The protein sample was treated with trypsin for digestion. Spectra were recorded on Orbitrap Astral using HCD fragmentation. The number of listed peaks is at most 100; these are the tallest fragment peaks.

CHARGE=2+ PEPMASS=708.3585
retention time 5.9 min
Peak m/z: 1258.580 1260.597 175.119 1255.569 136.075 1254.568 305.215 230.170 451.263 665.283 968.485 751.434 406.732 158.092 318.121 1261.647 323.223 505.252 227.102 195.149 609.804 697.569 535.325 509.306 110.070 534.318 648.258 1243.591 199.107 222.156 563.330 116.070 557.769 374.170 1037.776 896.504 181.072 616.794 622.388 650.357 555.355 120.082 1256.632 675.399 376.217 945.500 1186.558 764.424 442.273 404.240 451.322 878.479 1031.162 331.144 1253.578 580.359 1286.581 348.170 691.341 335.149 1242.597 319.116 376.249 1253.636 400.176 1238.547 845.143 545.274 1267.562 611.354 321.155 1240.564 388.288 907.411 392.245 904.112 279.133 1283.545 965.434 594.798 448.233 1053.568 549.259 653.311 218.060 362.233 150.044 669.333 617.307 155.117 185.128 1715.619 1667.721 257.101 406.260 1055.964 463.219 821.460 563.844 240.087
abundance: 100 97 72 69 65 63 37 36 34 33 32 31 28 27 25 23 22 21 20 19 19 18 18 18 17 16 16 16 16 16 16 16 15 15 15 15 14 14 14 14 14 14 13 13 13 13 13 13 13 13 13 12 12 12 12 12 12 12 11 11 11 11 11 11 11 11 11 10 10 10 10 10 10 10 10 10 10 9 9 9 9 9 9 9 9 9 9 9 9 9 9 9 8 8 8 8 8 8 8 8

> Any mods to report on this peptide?
Yes, the peptide is modified: a TMTpro tag on the N-terminus, carbamidomethylation on C5 and carbamidomethylation on C8.

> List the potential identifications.
1. [TMTpro]-GFLEC[Carbamidomethyl]GIC[Carbamidomethyl]R: secure, 99%

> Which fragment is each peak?
imm. F at 120.082; y1-NH3 at 158.092; y1 at 175.119; intact tag at 305.215; y2-NH3 at 318.121; y2 at 335.149; b1 at 362.233; y3 at 448.233; y4 at 505.252; b2 at 509.306; b3 at 622.388; y5-NH3 at 648.258; y5 at 665.283; b4 at 751.434; y7 at 907.411; b6 at 968.485

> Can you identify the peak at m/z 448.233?
That peak, m/z 448.233, is y3: the last 3 residues (ICR), charge 1+.

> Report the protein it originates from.
Integrin beta-2 (ITGB2, P05107), residues 463 to 471.